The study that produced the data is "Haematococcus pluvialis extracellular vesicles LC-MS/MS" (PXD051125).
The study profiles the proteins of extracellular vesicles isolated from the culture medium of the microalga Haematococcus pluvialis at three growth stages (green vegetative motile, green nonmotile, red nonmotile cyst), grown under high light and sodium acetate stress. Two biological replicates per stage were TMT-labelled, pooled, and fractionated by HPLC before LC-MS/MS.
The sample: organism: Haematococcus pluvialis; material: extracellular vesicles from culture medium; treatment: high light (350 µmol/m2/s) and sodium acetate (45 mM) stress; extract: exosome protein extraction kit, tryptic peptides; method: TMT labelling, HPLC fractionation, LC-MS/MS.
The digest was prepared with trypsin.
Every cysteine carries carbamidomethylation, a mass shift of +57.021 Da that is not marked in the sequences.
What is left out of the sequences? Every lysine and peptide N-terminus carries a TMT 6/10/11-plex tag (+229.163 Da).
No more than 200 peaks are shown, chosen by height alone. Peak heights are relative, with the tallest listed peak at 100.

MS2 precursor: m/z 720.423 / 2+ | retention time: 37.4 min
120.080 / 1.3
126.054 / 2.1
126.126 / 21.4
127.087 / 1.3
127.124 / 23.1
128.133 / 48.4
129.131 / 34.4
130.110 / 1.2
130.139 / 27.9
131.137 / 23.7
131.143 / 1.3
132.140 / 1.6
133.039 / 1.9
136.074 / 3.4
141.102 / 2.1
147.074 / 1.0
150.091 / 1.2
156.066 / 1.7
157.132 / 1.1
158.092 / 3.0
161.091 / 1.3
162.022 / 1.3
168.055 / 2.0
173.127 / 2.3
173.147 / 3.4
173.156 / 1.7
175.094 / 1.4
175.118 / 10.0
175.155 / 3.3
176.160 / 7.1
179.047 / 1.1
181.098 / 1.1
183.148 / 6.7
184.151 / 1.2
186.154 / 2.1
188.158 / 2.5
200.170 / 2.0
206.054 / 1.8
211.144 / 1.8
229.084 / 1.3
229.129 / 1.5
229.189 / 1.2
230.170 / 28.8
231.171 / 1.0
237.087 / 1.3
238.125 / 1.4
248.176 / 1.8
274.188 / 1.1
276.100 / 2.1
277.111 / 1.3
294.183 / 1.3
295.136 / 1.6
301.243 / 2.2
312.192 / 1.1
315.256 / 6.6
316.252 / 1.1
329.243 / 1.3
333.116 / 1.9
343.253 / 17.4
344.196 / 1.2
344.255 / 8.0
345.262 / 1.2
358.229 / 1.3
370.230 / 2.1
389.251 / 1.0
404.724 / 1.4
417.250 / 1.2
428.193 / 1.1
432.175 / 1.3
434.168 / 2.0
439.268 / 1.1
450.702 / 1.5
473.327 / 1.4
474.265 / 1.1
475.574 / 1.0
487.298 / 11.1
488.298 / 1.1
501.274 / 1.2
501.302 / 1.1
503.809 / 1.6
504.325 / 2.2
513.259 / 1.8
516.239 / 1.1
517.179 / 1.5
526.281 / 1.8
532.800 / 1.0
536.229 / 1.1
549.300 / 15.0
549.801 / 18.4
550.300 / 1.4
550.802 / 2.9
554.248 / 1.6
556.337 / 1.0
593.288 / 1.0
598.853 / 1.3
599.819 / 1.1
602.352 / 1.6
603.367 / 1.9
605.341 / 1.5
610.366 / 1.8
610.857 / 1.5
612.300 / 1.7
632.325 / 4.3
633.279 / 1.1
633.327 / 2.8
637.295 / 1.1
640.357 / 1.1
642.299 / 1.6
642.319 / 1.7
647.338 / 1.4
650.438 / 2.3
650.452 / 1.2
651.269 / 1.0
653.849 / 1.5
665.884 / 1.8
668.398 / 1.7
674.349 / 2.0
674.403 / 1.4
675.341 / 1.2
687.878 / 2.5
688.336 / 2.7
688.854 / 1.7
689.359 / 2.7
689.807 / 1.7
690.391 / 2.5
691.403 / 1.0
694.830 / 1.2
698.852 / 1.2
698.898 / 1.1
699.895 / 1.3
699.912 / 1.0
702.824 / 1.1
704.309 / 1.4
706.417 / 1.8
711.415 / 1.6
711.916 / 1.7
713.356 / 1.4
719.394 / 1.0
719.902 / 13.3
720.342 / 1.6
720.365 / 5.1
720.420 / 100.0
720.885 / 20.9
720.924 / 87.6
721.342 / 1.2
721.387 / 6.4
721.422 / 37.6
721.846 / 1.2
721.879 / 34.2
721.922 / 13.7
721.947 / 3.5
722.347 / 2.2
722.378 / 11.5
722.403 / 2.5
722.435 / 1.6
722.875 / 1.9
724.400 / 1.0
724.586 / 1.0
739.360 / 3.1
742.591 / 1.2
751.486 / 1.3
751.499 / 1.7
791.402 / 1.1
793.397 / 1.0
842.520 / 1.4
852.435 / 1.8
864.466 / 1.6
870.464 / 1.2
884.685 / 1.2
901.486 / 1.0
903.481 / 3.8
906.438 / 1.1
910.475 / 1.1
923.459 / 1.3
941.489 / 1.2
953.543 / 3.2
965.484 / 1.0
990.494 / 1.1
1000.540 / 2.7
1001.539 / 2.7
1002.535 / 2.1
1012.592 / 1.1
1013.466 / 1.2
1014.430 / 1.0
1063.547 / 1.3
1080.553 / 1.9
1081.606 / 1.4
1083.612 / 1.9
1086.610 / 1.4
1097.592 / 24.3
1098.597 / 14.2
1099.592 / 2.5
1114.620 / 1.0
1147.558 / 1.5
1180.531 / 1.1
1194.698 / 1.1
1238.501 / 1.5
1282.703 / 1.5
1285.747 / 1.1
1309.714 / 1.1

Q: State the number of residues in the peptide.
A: A total of 11 residues.

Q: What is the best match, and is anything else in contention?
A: LPPLTSDQIAR (confidence 0.99)

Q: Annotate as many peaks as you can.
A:
- 175.118: y1
- 487.298: y4
- 689.359: y6
- 903.481: y8
- 1000.540: y9
- 1097.592: y10
- 549.300: y10 2+
- 343.253: b1
- 650.438: b4
- 751.486: b5
- 953.543: b7
- 1081.606: b8
- 1194.698: b9
- 158.092: y1-NH3
- 229.129: y2-NH3
- 1080.553: y10-NH3
- 315.256: a1
- 711.415: p-H2O 2+
- 711.916: p-NH3 2+
- 720.420: p 2+
- 294.183: internal PLT-H2O
- 312.192: internal PLT
- 230.170: intact tag
- 126.126: reporter ion
- 127.124: reporter ion
- 128.133: reporter ion
- 129.131: reporter ion
- 130.139: reporter ion
- 131.137: reporter ion
- 131.143: reporter ion
- 132.140: reporter ion isotope
- 231.171: intact tag isotope
- 344.255: b1 isotope
- 488.298: y4 isotope
- 549.801: y10 2+ isotope
- 550.300: y10 2+ 2nd isotope
- 720.924: p 2+ isotope
- 721.422: p 2+ 2nd isotope
- 721.922: p 2+ 3rd isotope
- 1001.539: y9 isotope
- 1002.535: y9 2nd isotope
- 1098.597: y10 isotope
- 1099.592: y10 2nd isotope

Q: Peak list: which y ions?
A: y1, y4, y6, y8, y9 and y10.